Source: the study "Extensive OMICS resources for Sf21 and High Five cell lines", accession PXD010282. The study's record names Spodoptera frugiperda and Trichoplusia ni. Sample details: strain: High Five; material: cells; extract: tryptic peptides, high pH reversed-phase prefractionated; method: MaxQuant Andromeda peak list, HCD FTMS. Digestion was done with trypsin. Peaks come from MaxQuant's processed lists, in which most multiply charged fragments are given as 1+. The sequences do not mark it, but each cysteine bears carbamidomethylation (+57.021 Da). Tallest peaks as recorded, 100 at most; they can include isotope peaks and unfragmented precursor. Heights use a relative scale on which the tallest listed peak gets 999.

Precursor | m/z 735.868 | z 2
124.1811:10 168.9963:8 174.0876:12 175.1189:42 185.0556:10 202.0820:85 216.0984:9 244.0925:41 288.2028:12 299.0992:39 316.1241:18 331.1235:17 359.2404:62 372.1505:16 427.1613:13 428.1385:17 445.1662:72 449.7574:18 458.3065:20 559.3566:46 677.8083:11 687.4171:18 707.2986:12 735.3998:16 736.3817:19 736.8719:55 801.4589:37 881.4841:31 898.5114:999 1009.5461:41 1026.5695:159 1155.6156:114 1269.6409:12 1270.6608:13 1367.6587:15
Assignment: NSNEQPNQTVALR
Posterior probability: 0.99
Elemental formula: C59H99N21O23; Theoretical neutral mass: 1469.7223 Da; Intensity explained: 93%; Cleavages seen: 11 of 12; Protein match: RNA exonuclease 4 (LOC113492267, A0A7E5VB45); Species: Trichoplusia ni; Precursor neutral mass: 1469.721 Da; Order not shown by the fragments: N1-S2
Peak identities:
m/z 174.0876: a2
m/z 175.1189: y1
m/z 185.0556: b2-NH3
m/z 202.0820: b2
m/z 216.0984: NE-CO internal
m/z 244.0925: NE internal
m/z 288.2028: y2
m/z 299.0992: b3-NH3
m/z 316.1241: b3
m/z 331.1235: SNE internal
m/z 359.2404: y3
m/z 372.1505: NEQ internal
m/z 427.1613: b4-H2O
m/z 428.1385: b4-NH3
m/z 445.1662: b4
m/z 449.7574: y8 2+
m/z 458.3065: y4
m/z 559.3566: y5
m/z 687.4171: y6
m/z 801.4589: y7
m/z 881.4841: y8-NH3
m/z 898.5114: y8
m/z 1009.5461: y9-NH3
m/z 1026.5695: y9
m/z 1155.6156: y10
m/z 1269.6409: y11